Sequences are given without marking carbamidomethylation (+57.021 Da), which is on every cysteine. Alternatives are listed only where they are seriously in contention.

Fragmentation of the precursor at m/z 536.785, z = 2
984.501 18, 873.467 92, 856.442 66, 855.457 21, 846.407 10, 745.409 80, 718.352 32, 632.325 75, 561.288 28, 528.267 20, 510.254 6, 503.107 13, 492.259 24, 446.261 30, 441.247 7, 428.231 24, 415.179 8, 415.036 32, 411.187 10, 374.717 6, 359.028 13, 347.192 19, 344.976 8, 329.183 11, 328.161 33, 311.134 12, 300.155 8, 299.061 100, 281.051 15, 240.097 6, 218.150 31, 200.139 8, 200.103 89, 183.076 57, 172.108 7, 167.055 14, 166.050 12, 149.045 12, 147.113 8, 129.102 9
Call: AQQLADVEAK
Estimated confidence: 99%
Monoisotopic mass: 1071.5560 Da; Matched intensity: 73%; Bond coverage: 8 of 9; Source protein: Major vault protein (Mvp, Q9EQK5); Location: 784-793; Protein's organism: Mus musculus; Measured neutral mass: 1071.555 Da; Order taken from the database: A1-Q2
Identified fragments: 147.113 = y1; 218.150 = y2; 347.192 = y3; 446.261 = y4; 561.288 = y5; 632.325 = y6; 745.409 = y7; 873.467 = y8; 200.103 = b2; 328.161 = b3; 441.247 = b4; 129.102 = y1-H2O; 200.139 = y2-H2O; 329.183 = y3-H2O; 855.457 = y8-H2O; 856.442 = y8-NH3; 428.231 = y8-H2O(2+); 984.501 = y9-NH3; 492.259 = y9-H2O(2+); 183.076 = b2-NH3; 311.134 = b3-NH3; 172.108 = a2; 528.267 = prec-NH3(2+); 300.155 = internal-LAD; 415.179 = internal-ADVE

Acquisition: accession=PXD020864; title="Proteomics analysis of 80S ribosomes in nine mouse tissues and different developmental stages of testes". Species of origin: Mus musculus. Conditions of this sample: material: liver; time: adult; extract: 80S ribosome (monosome) proteins. Enzymatic digestion was performed using trypsin. Instrument: Orbitrap Fusion Lumos; fragmentation: HCD.